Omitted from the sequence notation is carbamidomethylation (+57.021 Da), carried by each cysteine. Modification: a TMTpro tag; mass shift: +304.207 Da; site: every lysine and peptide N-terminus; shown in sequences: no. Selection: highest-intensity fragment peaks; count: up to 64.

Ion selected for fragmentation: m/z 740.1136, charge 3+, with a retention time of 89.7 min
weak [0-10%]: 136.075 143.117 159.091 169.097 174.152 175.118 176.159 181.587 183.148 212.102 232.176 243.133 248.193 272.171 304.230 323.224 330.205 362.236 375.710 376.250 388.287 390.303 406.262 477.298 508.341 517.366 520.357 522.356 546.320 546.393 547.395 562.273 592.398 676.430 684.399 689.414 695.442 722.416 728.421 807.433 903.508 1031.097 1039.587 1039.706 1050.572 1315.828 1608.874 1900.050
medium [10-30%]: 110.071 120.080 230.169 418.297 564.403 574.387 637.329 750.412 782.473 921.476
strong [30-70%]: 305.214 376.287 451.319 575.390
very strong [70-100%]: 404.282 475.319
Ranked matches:
1) LVGDVDFEGVKK [near certain, 99%]
Theoretical neutral mass: 2217.3191 Da; Bonds covered: 8 of 11; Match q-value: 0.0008; Protein: Bifunctional methylenetetrahydrofolate dehydrogenase/cyclohydrolase, mitochondrial (Mthfd2, P18155); Location: 289-300; Taxon: Mus musculus; Measured neutral mass: 2217.319 Da; Stretches of unproven order: V5-D6, G9-K11
Peak annotations: 120.080 (imm. F) | 305.214 (tag ion) | 390.303 (a(1)) | 418.297 (b(1)) | 451.319 (y(1)) | 517.366 (b(2)) | 520.357 (y(4)^2+) | 546.393 (a(3)) | 574.387 (b(3)) | 689.414 (b(4)) | 903.508 (b(6)) | 1039.706 (y(4)) | 1050.572 (b(7)) | 1315.828 (y(6))

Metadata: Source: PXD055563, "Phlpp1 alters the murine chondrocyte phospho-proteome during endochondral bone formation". Taxon: Mus musculus. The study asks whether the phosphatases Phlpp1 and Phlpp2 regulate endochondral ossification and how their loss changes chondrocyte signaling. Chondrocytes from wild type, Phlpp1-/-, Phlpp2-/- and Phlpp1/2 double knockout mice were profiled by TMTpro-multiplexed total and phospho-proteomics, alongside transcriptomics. Sample conditions: material: chondrocytes; extract: total protein (unenriched); fraction: 09. enzyme=trypsin. Data acquired on Orbitrap Fusion Lumos.